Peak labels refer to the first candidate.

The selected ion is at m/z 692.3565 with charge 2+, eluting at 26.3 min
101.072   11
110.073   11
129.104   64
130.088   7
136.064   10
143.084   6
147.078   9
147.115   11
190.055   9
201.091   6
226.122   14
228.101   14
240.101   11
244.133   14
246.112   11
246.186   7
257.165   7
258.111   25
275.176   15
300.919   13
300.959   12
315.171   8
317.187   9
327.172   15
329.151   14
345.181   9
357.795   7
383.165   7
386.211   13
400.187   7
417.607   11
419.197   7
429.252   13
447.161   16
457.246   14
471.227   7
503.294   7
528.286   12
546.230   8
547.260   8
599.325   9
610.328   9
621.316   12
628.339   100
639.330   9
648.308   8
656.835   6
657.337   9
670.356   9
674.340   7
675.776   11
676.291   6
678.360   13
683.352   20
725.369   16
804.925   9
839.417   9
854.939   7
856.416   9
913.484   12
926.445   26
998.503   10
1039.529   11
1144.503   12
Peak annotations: y1 = 147.12, y2 = 275.18, y6 = 725.37, y7 = 839.42, y8 = 926.45, y9 = 1039.53, b3 = 246.11, b4 = 345.18, y1-H2O = 129.10, y1-NH3 = 130.09, y2-H2O = 257.17, b3-H2O = 228.10, b4-H2O = 327.17, a4 = 317.19, p-H2O++ = 683.35, int. GSV-H2O = 226.12, int. GSV = 244.13, int. ISN = 315.17, immonium Q = 101.07, immonium H = 110.07
Peptide call: TGSVISNPDTHQK - 0.99
Calculated monoisotopic mass: 1382.6790 Da
Precursor error: +14.0 ppm
Intensity explained: 36%
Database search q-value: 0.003
Observed mass: 1382.698 Da
Cleavage: one end was not made by the enzyme
Residues the ladder does not order: T1-S3, P8-H11

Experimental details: The protease used was trypsin. Spectra were acquired by HCD fragmentation; the instrument was Q Exactive HF-X.